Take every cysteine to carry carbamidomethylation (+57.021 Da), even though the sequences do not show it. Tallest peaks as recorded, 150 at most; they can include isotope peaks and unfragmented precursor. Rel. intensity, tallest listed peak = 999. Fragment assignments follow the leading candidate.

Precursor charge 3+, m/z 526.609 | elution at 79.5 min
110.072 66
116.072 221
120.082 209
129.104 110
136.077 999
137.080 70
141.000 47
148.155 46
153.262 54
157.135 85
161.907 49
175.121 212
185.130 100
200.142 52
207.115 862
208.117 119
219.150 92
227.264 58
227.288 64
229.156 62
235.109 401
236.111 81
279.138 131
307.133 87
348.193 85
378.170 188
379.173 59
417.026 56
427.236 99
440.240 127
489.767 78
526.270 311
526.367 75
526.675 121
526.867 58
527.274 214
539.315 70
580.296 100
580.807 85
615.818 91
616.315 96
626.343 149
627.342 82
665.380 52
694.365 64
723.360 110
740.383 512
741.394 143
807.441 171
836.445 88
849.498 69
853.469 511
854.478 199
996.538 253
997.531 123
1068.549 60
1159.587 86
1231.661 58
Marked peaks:
  175.121 y1
  440.240 y3
  539.315 y4
  626.343 y5
  740.383 y6
  853.469 y7
  427.236 y7++
  996.538 y8
  1159.587 y9
  580.296 y9++
  615.818 y10++
  235.109 b2
  348.193 b3
  723.360 y6-NH3
  836.445 y7-NH3
  489.767 y8-H2O++
  207.115 a2
  157.135 int(IA-CO)
  185.130 int(IA)
  279.138 int(YE[Methyl]-CO)
  307.133 int(YE[Methyl])
  378.170 int(AYE[Methyl])
  110.072 imm H
  136.077 imm Y
  137.080 imm Y isotope
  208.117 a2 isotope
  236.111 b2 isotope
  379.173 int(AYE[Methyl]) isotope
  616.315 y10++ isotope
  627.342 y5 isotope
  854.478 y7 isotope
First choice: AYIAYE[Methyl]LNSVQHR, 0.90
PTMs: methylation on E6 | Monoisotopic mass: 1576.7998 Da | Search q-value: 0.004 | Taxon: Homo sapiens | Neutral mass: 1576.805 Da

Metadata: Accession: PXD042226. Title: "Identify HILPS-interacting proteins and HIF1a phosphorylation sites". Sample from Homo sapiens. Sample conditions: material: RNA pull-down eluate; treatment: bait: biotinylated antisense HILPS RNA (control). Enzymatic digestion was performed using trypsin. The mass spectrometer used was Q Exactive, with HCD as the fragmentation method.